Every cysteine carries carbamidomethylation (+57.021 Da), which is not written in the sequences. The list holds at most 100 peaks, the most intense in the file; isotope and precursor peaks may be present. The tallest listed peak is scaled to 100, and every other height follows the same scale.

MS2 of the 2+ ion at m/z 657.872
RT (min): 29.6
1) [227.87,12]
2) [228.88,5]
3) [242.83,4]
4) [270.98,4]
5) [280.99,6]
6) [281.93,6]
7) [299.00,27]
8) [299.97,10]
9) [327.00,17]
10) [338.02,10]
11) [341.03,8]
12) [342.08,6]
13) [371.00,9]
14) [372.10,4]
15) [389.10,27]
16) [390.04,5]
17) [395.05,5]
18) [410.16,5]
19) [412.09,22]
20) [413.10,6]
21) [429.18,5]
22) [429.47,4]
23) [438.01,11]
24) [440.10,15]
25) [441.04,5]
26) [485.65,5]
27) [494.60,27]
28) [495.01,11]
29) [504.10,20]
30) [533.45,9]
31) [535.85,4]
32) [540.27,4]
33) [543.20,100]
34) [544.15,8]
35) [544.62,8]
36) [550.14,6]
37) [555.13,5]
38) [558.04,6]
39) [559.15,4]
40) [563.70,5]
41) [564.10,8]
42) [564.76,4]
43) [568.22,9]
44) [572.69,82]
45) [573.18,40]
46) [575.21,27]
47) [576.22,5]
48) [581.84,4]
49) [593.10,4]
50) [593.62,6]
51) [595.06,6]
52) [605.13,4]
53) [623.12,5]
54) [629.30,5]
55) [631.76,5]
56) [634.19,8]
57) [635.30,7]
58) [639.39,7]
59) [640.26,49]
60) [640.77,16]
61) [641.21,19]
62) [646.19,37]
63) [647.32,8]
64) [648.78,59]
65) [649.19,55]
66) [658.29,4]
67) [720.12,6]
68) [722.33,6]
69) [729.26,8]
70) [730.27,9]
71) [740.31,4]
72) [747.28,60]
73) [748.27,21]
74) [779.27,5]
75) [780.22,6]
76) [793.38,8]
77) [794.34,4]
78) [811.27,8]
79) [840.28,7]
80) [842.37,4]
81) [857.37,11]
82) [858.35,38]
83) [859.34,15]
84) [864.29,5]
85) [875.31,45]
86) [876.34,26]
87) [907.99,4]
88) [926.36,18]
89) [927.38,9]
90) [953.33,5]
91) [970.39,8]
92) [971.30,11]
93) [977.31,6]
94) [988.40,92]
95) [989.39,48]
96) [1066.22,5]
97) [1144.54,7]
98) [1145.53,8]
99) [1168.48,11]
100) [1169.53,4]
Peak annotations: y3 at 389.10, y4 at 504.10, y5 at 575.21, y6 at 646.19, y7 at 747.28, y8 at 875.31, y8^2+ at 438.01, y9 at 988.40, y9^2+ at 494.60, y11 at 1144.54, y11^2+ at 572.69, b3 at 227.87, b4 at 327.00, b5 at 440.10, b6 at 568.22, b8 at 740.31, b9 at 811.27, b10 at 926.36, b12 at 1168.48, y7-H2O at 729.26, y7-NH3 at 730.27, y9-H2O at 970.39, b6-H2O at 550.14, b8-H2O at 722.33, b9-H2O at 793.38, a4 at 299.00, a5 at 412.09, p-H2O^2+ at 648.78, y3 isotope at 390.04, b5 isotope at 441.04, y5 isotope at 576.22, y6 isotope at 647.32, y7 isotope at 748.27, y8 isotope at 876.34, b10 isotope at 927.38, y9 isotope at 989.39, b12 isotope at 1169.53
Top hit: GLGVLQTAADNKK
P(correct): 99%
Modifications: none; Monoisotopic mass: 1313.7303 Da; Matched intensity: 55%; Bond coverage: 10 of 12; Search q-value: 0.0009; Neutral mass: 1313.729 Da; Peptide ends: one end was not made by the enzyme; Residues the ladder does not order: G1-L2, N11-K12

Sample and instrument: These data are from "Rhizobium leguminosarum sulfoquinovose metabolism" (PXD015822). Species of origin: Rhizobium cf. leguminosarum. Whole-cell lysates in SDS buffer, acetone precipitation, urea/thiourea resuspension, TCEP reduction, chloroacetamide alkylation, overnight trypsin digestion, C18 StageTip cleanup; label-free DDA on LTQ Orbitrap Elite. Experimental condition: material: whole cell lysate; treatment: sulfoquinovose. The enzyme used for digestion was trypsin. The spectra come from LTQ Orbitrap Elite, and fragmentation was by CID. Expect fragment mass errors of up to 0.5 m/z.